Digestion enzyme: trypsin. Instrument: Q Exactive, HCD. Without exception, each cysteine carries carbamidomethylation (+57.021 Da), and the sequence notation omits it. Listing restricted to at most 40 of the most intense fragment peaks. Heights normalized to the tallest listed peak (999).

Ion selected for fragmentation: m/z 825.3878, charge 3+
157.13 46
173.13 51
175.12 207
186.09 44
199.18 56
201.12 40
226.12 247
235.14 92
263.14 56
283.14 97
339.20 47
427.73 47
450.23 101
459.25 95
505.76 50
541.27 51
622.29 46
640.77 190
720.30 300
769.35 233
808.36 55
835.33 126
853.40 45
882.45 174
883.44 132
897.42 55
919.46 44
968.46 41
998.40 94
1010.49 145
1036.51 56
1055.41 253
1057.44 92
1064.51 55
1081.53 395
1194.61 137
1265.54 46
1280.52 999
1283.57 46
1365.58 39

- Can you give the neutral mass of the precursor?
  Take the m/z, subtract 1.00728, multiply what remains by 3, and you get 2473.142 Da.

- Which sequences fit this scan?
    LANAHDFIQALPQGYDAQCGER [confident, 99%]

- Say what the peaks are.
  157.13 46 a2+
173.13 51 ?
175.12 207 y1+
186.09 44 int. AN
199.18 56 ?
201.12 40 ?
226.12 247 int. PQ
235.14 92 ?
263.14 56 ?
283.14 97 int. PQG
339.20 47 int. LPQ
427.73 47 ?
450.23 101 ?
459.25 95 ?
505.76 50 b9++
541.27 51 b10++
622.29 46 b6+
640.77 190 y11++
720.30 300 y6+
769.35 233 b7+
808.36 55 ?
835.33 126 y7+
853.40 45 y15++
882.45 174 b8+
883.44 132 ?
897.42 55 ?
919.46 44 ?
968.46 41 b18-H2O++
998.40 94 y8+
1010.49 145 b9+
1036.51 56 ?
1055.41 253 y9+
1057.44 92 ?
1064.51 55 b10-NH3+
1081.53 395 b10+
1194.61 137 b11+
1265.54 46 ?
1280.52 999 y11+
1283.57 46 ?
1365.58 39 ?

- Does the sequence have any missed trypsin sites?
  The peptide contains none.

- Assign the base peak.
  m/z 1280.52 is assigned as y11+, that is, the last 11 residues (PQGYDAQCGER), charge 1+.